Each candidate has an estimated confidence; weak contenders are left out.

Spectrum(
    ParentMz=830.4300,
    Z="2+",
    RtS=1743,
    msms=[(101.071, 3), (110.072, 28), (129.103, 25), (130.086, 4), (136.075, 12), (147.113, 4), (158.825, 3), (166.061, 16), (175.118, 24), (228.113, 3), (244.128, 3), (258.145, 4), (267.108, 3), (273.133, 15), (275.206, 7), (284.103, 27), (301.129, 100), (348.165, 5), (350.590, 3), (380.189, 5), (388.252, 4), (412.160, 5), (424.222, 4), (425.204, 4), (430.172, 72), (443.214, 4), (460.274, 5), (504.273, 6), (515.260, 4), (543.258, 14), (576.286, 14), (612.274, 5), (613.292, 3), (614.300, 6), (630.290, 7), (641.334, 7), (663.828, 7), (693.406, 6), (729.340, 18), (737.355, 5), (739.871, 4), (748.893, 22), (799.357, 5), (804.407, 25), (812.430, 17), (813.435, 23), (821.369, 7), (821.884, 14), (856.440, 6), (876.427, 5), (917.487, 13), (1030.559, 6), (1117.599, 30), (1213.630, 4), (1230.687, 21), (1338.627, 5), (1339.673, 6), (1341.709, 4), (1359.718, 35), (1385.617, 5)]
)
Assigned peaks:
- 147.113: y_1 +K
- 275.206: y_2 +K
- 504.273: y_4 +ND
- 641.334: y_5 +H
- 804.407: y_6 +Y
- 917.487: y_7 +I
- 1030.559: y_8 +I
- 1117.599: y_9 +S
- 1230.687: y_10 +I
- 1359.718: y_11 +E
- 748.893: y_12^2+ +H
- 301.129: b_2 +YH
- 430.172: b_3 +E
- 543.258: b_4 +I
- 630.290: b_5 +S
- 856.440: b_7 +II
- 129.103: y_1-H2O
- 130.086: y_1-NH3
- 1341.709: y_11-H2O
- 412.160: b_3-H2O
- 612.274: b_5-H2O
- 273.133: a_2
- 515.260: a_4
- 244.128: internal DK
- 267.108: internal HE
- 380.189: internal HEI
- 110.072: immonium H
- 136.075: immonium Y
Sequence: YHEISIIYHNDKK (99%)
Chemical formula: C76H114N20O22 | Theoretical neutral mass: 1658.8417 Da | Precursor mass error: +2.3 ppm | From protein: Laminin subunit alpha-4 (LAMA4, Q16363) | Protein positions: 1136-1148 | Precursor neutral mass: 1658.845 Da

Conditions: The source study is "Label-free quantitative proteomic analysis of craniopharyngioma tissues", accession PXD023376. The sample was taken from Homo sapiens. Label-free proteomic comparison of the two craniopharyngioma subtypes, adamantinomatous (ACP) and papillary (PCP), using frozen tumor tissue. Six ACP and six PCP tumors were each analysed by single-run LC-MS/MS to find subtype-associated protein changes. Frozen tumor tissue digested with trypsin; label-free nanoLC-MS/MS on Ultimate 3000 RSLC with EASY-Spray C18 50 cm column coupled to Q Exactive Plus, data-dependent top-15 HCD acquisition. Recorded for this sample: material: tumor tissue; clinical group: adamantinomatous craniopharyngioma. Proteolysis was carried out with trypsin. Precursors were fragmented using HCD; instrument: Q Exactive Plus.